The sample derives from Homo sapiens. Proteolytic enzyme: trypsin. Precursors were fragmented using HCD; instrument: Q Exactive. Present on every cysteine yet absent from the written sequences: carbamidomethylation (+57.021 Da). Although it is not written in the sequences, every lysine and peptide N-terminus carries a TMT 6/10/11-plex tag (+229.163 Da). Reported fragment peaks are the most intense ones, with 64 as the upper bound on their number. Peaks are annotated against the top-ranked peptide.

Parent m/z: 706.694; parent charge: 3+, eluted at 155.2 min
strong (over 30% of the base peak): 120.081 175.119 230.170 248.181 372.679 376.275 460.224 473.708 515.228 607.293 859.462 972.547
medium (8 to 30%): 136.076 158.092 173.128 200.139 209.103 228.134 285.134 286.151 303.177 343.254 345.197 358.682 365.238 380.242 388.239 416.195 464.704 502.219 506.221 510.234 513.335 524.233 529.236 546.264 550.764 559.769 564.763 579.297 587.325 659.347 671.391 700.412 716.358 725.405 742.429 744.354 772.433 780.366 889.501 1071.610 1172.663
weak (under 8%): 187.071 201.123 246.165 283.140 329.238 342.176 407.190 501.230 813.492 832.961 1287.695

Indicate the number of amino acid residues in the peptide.
Number of residues: 16.

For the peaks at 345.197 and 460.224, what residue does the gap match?
The difference is 115.027, which corresponds to aspartate (D), residue mass 115.027.

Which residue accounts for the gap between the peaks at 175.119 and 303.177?
Gap 128.058: glutamine (Q), residue mass 128.059.

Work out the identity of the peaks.
175.119 [y1 +R] | 303.177 [y2 +Q] | 546.264 [y4 +NE] | 659.347 [y5 +L] | 772.433 [y6 +I] | 859.462 [y7 +S] | 972.547 [y8 +L] | 1071.610 [y9 +V] | 1172.663 [y10 +T] | 1287.695 [y11 +D] | 345.197 [b1 +D] | 460.224 [b2 +D] | 607.293 [b3 +F] | 744.354 [b4 +H] | 372.679 [b4(2+)] | 416.195 [b5(2+) +S] | 473.708 [b6(2+) +D] | 524.233 [b7(2+) +T] | 158.092 [y1-17] | 286.151 [y2-17] | 529.236 [y4-17] | 407.190 [b5-18(2+)] | 464.704 [b6-18(2+)] | 515.228 [b7-18(2+)] | 564.763 [b8-18(2+)] | 579.297 [a3] | 716.358 [a4] | 173.128 [int TV-28] | 200.139 [int LN-28] | 201.123 [int TV] | 228.134 [int LN] | 285.134 [int FH] | 120.081 [immonium F] | 230.170 [whole tag]

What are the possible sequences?
DDFHSDTVLSILNEQR (99%)

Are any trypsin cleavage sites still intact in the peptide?
Zero missed sites.

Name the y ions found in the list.
y1, y2, y4, y5, y6, y7, y8, y9, y10 and y11.

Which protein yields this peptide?
Zinc finger and BTB domain-containing protein 38 (ZBTB38, Q8NAP3), residues 12 to 27.

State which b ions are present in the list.
b1, b2, b3, b4, b5, b6 and b7.